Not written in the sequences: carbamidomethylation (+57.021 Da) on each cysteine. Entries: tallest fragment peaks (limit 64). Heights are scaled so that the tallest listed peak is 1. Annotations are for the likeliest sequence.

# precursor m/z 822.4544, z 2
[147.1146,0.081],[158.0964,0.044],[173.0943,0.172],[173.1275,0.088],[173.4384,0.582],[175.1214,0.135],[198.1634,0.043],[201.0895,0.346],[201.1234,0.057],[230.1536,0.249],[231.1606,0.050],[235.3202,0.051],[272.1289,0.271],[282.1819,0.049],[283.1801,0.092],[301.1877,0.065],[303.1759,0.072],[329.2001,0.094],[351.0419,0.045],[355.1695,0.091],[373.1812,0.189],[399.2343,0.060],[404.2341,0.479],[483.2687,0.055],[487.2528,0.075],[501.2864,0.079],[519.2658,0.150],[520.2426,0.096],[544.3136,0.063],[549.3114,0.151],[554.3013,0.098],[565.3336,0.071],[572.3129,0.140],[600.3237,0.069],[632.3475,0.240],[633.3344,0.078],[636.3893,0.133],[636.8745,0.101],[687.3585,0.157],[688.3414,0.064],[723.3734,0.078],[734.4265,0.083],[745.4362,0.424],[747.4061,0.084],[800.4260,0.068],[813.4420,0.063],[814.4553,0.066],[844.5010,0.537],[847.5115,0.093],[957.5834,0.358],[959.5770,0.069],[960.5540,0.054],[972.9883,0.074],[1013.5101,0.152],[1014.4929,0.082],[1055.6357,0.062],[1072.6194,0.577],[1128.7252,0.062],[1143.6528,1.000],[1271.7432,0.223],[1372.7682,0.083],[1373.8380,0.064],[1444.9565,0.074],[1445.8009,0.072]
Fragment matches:
175.1214: y1 +R
303.1759: y3 +AG
404.2341: y4 +T
519.2658: y5 +D
632.3475: y6 +I
745.4362: y7 +I
844.5010: y8 +V
957.5834: y9 +I
1072.6194: y10 +D
1143.6528: y11 +A
1271.7432: y12 +K
636.3893: y12^2
201.0895: b2 +AE
272.1289: b3 +A
373.1812: b4 +T
572.3129: b6 +KA
800.4260: b8 +DI
158.0964: y1-17
355.1695: b4-18
483.2687: b5-18
554.3013: b6-18
173.0943: a2
544.3136: a6
230.1536: internal TK
Likeliest peptide: AEATKADIVIIDTAGR (confidence 99%)
Modifications: none | Elemental formula: C70H122N20O25 | Backbone bonds with an ion: 13 of 15 | Protein match: Signal recognition particle receptor FtsY (ftsY, D5RCM6) | Location: 210-225 | Observed mass: 1642.894 Da | Residues whose order the peaks leave open: A1-E2, A14-G15

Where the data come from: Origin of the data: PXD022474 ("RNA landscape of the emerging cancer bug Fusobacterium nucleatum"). Source organism: Fusobacterium nucleatum subsp. nucleatum ATCC 23726. The study maps the RNA landscape of Fusobacterium nucleatum and tests the regulatory sRNA FoxI by proteomics. Total protein or outer membrane fractions were analysed from bacteria carrying an empty vector, a FoxI overexpression plasmid, or a plasmid expressing the mutant FoxI-3C, with a gel region of interest analysed. For digestion, trypsin was used. Instrument used: Orbitrap Fusion. Fragmentation used: HCD.